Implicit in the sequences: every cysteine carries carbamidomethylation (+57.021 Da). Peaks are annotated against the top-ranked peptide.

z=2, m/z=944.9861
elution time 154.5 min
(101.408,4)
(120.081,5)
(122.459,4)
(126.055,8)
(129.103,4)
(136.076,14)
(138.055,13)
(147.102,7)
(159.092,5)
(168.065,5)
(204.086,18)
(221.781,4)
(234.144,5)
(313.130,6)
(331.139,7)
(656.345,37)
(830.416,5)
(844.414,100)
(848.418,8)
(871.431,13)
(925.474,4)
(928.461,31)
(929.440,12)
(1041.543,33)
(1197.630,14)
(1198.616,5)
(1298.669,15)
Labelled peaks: y7 656.345, y9 +SQ 871.431, y10 +G 928.461, y11 +L 1041.543, y13 +GV 1197.630, y14 +T 1298.669, b3 +GSW 331.139, b8 848.418, b3-H2O 313.130, b8-H2O 830.416, imm F 120.081, imm W 159.092
What it could be:
* GSWFLTGVLGSQPAGGQAR | strong
PTMs: none
Elemental formula: C84H129N25O25
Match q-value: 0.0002
Precursor neutral mass: 1887.958 Da
Order not shown by the fragments: G1-W3, F4-L5, G7-V8, S11-Q12, P13-R19

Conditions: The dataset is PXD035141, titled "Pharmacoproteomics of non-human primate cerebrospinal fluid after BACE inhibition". Taxon: Macaca mulatta. Pharmacoproteomics of rhesus macaque cerebrospinal fluid after a single oral dose of the BACE inhibitor MBI-4 or vehicle, to find in vivo BACE1 substrates. CSF was sampled before dosing and at 12 and 24 h after dosing, with three animals per dose level. Sample conditions: material: cerebrospinal fluid. The proteins underwent trypsin digestion. The mass spectrometer used was Q Exactive, with HCD as the fragmentation method.